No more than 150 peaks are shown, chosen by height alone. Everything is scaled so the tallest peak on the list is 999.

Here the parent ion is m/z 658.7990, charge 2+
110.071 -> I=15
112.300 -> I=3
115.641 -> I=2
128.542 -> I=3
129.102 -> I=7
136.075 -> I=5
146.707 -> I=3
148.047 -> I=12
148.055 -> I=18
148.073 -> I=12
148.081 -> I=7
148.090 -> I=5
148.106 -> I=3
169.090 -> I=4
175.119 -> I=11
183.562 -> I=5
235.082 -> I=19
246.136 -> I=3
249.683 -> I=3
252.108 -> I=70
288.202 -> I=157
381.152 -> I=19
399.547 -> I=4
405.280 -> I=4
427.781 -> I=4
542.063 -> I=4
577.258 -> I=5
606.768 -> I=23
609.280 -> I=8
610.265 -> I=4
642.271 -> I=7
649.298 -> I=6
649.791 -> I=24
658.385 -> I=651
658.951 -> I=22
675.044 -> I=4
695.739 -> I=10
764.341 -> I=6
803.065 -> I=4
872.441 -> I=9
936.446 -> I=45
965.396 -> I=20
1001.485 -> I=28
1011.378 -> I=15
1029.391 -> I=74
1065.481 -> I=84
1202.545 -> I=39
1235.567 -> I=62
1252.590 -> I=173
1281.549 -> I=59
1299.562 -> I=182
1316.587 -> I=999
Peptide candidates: {"NHEEEM(+15.99)KDLR": "almost certain, 99%"}
Mods: oxidation on M6
Theoretical neutral mass: 1315.5827 Da
Mass error: +0.6 ppm
Share of listed intensity explained: 55%
Bonds covered: 5 of 9
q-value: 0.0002
Measured neutral mass: 1315.583 Da
Peak annotations:
ion	m/z
y_1	175.119
y_2	288.202
y_7	936.446
y_8	1065.481
y_9	1202.545
b_2	252.108
b_3	381.152
b_8	1029.391
y_7-CH4SO	872.441
y_8-CH4SO	1001.485
b_2-NH3	235.082
b_8-CH4SO	965.396
b_8-H2O	1011.378
parent-H2O^2+	649.791
parent	1316.587
immonium H	110.071

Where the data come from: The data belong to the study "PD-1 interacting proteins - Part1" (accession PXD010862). The specimen is from Mus musculus. Recorded for this sample: material: CD4+ effector T cells; extract: Strep-Tactin affinity purification of PD-1 complexes. The peptides result from digestion with trypsin. Instrument for these spectra: Orbitrap Fusion Lumos. Fragment peaks have been charge-reduced to 1+ wherever their charge could be determined.